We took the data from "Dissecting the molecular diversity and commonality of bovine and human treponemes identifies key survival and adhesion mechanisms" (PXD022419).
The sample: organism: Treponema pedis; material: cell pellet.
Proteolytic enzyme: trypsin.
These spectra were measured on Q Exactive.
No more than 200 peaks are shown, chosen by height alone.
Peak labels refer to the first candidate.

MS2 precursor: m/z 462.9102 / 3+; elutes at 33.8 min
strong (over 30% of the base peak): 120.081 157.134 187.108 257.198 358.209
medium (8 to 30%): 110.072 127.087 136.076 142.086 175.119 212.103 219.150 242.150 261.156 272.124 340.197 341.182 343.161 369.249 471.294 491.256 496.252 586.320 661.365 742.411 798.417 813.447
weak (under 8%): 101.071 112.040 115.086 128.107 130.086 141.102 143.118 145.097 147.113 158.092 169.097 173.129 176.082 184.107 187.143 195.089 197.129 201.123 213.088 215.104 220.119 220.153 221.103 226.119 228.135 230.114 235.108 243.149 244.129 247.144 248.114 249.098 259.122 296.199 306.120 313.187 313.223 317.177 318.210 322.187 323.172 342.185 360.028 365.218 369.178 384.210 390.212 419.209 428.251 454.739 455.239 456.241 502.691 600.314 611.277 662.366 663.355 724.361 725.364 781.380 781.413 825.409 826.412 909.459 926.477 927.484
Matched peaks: 101.071 imm(Q) | 110.072 imm(H) | 120.081 imm(F) | 158.092 y1-NH3 | 175.119 y1 | 187.108 a2 | 215.104 b2 | 390.212 y3 | 454.739 y8-H2O++ | 455.239 y8-NH3++ | 491.256 y4 | 586.320 y5-H2O | 661.365 y6 | 662.366 y6 iso1 | 781.380 y7-NH3 | 798.417 y7 | 909.459 y8-NH3 | 926.477 y8 | 927.484 y8 iso1
Top candidate: DVFVQHGLTTNR [0.99]
Modified residues: none | Monoisotopic mass: 1385.7052 Da | Precursor error: +2.6 ppm | Bonds covered: 7 of 11 | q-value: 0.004 | Protein match: Serine/threonine protein kinase (HMPREF9195_01334, A0AA87NMB4) | Protein positions: 204-215 | Neutral mass: 1385.709 Da
Looks chimeric with: IAGVDLPNK, 2+, precursor 463.77. Ions: 147.113 y1 | 242.150 b3 | 261.156 y2 | 358.209 y3 | 471.294 y4 | 742.411 y7 | 813.447 y8